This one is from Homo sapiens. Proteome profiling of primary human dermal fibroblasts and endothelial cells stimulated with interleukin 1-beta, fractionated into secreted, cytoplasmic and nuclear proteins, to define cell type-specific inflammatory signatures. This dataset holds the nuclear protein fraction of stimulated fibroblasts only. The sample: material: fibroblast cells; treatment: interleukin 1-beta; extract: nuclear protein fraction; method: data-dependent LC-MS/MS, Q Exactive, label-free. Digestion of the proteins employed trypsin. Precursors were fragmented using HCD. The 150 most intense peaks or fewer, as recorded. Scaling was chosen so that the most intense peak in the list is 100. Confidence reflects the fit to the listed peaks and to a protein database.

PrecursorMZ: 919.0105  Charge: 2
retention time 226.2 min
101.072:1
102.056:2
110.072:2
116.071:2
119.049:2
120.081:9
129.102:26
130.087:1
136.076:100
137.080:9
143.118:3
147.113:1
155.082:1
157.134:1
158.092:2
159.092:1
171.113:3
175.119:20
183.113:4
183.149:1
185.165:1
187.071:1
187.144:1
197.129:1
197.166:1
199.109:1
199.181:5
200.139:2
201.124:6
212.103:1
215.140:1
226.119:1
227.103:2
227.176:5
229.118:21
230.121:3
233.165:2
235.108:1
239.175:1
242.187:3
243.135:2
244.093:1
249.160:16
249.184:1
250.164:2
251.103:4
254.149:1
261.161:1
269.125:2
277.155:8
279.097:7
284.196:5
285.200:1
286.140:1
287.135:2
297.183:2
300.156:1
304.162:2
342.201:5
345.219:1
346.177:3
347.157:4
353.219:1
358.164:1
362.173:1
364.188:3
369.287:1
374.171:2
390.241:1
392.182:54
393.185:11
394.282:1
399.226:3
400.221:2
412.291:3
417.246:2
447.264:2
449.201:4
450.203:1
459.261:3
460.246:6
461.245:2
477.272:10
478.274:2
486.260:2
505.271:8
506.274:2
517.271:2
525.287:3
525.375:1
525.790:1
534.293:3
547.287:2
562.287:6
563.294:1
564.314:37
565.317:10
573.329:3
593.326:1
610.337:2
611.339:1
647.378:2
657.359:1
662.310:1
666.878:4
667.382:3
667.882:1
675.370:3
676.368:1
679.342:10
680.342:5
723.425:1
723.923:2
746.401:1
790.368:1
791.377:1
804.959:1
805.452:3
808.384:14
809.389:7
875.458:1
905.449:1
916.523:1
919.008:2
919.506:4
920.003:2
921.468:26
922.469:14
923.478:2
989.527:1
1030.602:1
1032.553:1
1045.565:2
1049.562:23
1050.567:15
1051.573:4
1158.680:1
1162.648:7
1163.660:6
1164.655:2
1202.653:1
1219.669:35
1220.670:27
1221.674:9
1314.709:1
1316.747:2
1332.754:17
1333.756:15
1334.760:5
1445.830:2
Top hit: LDYILGLKIEDFLER (99%)
Modifications: none
Calculated mass: 1836.0033 Da
Mass error: +1.7 ppm
Share of listed intensity explained: 84%
Bond coverage: 13 of 14
Source protein: Small ribosomal subunit protein uS4 (RPS9, P46781)
Organism: Homo sapiens
Neutral mass: 1836.006 Da
Order taken from the database: L1-D2
Labelled peaks:
m/z 175.119: y1+
m/z 304.162: y2+
m/z 417.246: y3+
m/z 564.314: y4+
m/z 679.342: y5+
m/z 808.384: y6+
m/z 921.468: y7+
m/z 1049.562: y8+
m/z 525.287: y8++
m/z 1162.648: y9+
m/z 1219.669: y10+
m/z 610.337: y10++
m/z 1332.754: y11+
m/z 666.878: y11++
m/z 1445.830: y12+
m/z 723.425: y12++
m/z 804.959: y13++
m/z 229.118: b2+
m/z 392.182: b3+
m/z 505.271: b4+
m/z 675.370: b6+
m/z 1158.680: b10+
m/z 158.092: y1-NH3+
m/z 287.135: y2-NH3+
m/z 400.221: y3-NH3+
m/z 547.287: y4-NH3+
m/z 662.310: y5-NH3+
m/z 790.368: y6-H2O+
m/z 1202.653: y10-NH3+
m/z 374.171: b3-H2O+
m/z 657.359: b6-H2O+
m/z 201.124: a2+
m/z 364.188: a3+
m/z 477.272: a4+
m/z 647.378: a6+
m/z 919.008: precursor++
m/z 143.118: internal LG-CO
m/z 171.113: internal LG
m/z 199.181: internal IL-CO
m/z 215.140: internal IE-CO
m/z 227.176: internal IL
m/z 233.165: internal FL-CO
m/z 242.187: internal LK
m/z 243.135: internal IE
m/z 249.160: internal YI-CO
m/z 251.103: internal DY-CO
m/z 261.161: internal FL
m/z 277.155: internal YI
m/z 279.097: internal DY
m/z 284.196: internal ILG
m/z 358.164: internal IED
m/z 390.241: internal YIL
m/z 412.291: internal LGLK
m/z 447.264: internal YILG
m/z 486.260: internal KIED
m/z 102.056: E immonium
m/z 120.081: F immonium
m/z 136.076: Y immonium
m/z 137.080: Y immonium isotope
m/z 230.121: b2+ isotope
m/z 250.164: internal YI-CO isotope
m/z 285.200: internal ILG isotope
m/z 393.185: b3+ isotope
m/z 478.274: a4+ isotope
m/z 506.274: b4+ isotope
m/z 525.790: y8++ isotope
m/z 565.317: y4+ isotope
m/z 667.382: y11++ isotope
m/z 667.882: y11++ 2nd isotope
m/z 676.368: b6+ isotope
m/z 680.342: y5+ isotope
m/z 791.377: y6-H2O+ isotope
m/z 809.389: y6+ isotope
m/z 919.506: precursor++ isotope
m/z 920.003: precursor++ 2nd isotope
m/z 922.469: y7+ isotope
m/z 923.478: y7+ 2nd isotope
m/z 1050.567: y8+ isotope
m/z 1051.573: y8+ 2nd isotope
m/z 1163.660: y9+ isotope
m/z 1164.655: y9+ 2nd isotope
m/z 1220.670: y10+ isotope
m/z 1221.674: y10+ 2nd isotope
m/z 1333.756: y11+ isotope
m/z 1334.760: y11+ 2nd isotope